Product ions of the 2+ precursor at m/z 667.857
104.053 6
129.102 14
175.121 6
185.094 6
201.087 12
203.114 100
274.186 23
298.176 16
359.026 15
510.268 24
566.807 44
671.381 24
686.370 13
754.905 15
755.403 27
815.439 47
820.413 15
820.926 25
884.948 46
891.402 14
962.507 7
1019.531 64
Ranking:
- TTIGFGSPNKQGK (good)
PTMs: none
Formula: C58H95N17O19
Bond coverage: 5 of 12
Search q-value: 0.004
Protein: Transketolase (tktA, Q88D62)
Protein positions: 244-256
Protein's organism: Pseudomonas putida
Precursor neutral mass: 1333.699 Da
Peak assignments:
671.381  y6
815.439  y8
962.507  y9
1019.531  y10
510.268  y10^2
566.807  y11^2
129.102  y1-H2O
185.094  b2-H2O
298.176  b3-H2O

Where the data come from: The sample derives from Pseudomonas putida KT2440. Proteolysis was carried out with trypsin. Source instrument: LTQ Orbitrap XL.